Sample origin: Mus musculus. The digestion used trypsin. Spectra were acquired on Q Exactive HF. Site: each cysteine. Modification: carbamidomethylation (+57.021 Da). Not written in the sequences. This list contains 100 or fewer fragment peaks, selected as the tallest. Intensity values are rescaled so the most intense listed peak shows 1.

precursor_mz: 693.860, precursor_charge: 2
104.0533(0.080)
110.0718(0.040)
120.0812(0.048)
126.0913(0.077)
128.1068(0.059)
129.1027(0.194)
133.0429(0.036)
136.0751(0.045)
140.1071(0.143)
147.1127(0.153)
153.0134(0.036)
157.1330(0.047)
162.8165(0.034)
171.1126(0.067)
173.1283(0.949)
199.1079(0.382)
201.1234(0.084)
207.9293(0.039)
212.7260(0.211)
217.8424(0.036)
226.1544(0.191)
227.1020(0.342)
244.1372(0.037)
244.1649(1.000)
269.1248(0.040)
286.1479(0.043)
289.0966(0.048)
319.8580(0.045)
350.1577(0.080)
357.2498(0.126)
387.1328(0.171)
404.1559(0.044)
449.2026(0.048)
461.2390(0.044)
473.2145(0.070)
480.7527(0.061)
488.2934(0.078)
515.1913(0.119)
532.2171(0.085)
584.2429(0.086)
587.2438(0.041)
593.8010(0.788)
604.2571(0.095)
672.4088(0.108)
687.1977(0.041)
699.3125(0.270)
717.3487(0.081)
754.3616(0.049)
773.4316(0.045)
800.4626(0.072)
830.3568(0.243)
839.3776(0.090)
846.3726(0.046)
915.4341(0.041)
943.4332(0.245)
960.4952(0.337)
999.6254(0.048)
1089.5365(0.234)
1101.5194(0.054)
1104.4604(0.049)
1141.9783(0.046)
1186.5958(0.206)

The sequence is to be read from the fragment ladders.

Taking the precursor at m/z 693.860 with its charge of 2+, we get a neutral mass of 1385.705 Da.

y series read C-terminus first; origin at water plus a proton (19.018):
y1 147.1127: +128.0949 = K
y2 244.1649: +97.0522 = P
y3 357.2498: +113.0849 = L/I
y4 488.2934: +131.0436 = M
y? 672.4088: +184.1154 = a gap consistent with A + L/I
y? 800.4626: +128.0538 = Q
y? 960.4952: +160.0326 = C(+57.02)
y? 1089.5365: +129.0413 = E
y? 1186.5958: +97.0593 = P
Going from the last y ion to the whole peptide (MH+): 200.12 = a gap consistent with L/I + S, or T + V

From a start of one proton (1.007), the b ions read from the N-terminal end:
b2 201.1234: +200.1161 = a gap consistent with L/I + S, or T + V
b? 587.2438: +386.1204 = a gap, left open

What the steps support is [200.1161]PECQ[184.1154]MLPK; they leave the rest open. I and L are not distinguished.

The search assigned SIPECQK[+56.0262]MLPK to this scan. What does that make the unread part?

200.1161 = SI (calculated 200.116)
184.1154 = K[+56.0262] (calculated 184.121)
The whole peptide comes to 1385.705 Da, against 1385.705 measured.

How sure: highly likely, 90%
Peak assignments:
immonium M	104.0533
y(1)-H2O+	129.1027
immonium C(cam)	133.0429
y(1)+	147.1127
a(2)+	173.1283
internal-PE-CO	199.1079
b(2)+	201.1234
y(2)-H2O+	226.1544
internal-PE	227.1020
y(2)+	244.1649
internal-CQ	289.0966
y(3)+	357.2498
internal-PEC	387.1328
internal-CQK[+56.0262]	473.2145
y(7)++	480.7527
y(4)+	488.2934
internal-PECQ	515.1913
b(5)+	587.2438
y(9)++	593.8010
internal-CQK[+56.0262]M	604.2571
y(5)+	672.4088
internal-PECQK[+56.0262]	699.3125
y(6)+	800.4626
internal-PECQK[+56.0262]M	830.3568
y(7)+	960.4952
y(8)+	1089.5365
y(9)+	1186.5958